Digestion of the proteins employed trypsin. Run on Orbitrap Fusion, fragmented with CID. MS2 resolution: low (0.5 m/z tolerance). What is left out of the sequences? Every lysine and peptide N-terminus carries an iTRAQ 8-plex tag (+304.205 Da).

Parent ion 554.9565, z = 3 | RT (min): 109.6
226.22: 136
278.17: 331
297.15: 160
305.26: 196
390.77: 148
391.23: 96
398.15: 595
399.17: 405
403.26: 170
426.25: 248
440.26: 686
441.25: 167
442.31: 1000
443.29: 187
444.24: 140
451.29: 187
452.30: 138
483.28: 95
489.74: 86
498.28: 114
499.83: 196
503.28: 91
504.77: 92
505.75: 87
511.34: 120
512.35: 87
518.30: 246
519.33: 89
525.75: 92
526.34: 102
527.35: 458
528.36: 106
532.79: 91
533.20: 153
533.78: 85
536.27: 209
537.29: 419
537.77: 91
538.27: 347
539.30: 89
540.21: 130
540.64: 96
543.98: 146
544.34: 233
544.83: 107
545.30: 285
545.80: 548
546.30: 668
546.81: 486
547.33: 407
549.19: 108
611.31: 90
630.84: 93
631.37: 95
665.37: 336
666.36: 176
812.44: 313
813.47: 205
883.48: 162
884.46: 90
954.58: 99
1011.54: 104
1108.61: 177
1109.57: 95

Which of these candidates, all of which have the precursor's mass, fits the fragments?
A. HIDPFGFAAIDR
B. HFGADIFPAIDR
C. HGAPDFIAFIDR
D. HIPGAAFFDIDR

D, peptide HIPGAAFFDIDR. Matching b and y ions: 7 for A, 6 for B, 8 for C and 16 for D.

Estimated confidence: near certain
Assignments: {"278.17": "b2(2+)", "390.77": "b5(2+)", "403.26": "y3", "426.25": "b6(2+)", "442.31": "b1 or y7(2+)", "499.83": "b7(2+)", "518.30": "y4", "519.33": "y4 M+1", "527.35": "a2", "549.19": "p-18(3+)", "611.31": "y11(2+)", "630.84": "b9(2+)", "665.37": "y5", "666.36": "y5 M+1", "812.44": "y6", "813.47": "y6 M+1", "883.48": "y7", "884.46": "y7 M+1", "954.58": "y8", "1011.54": "y9", "1108.61": "y10", "1109.57": "y10 M+1"}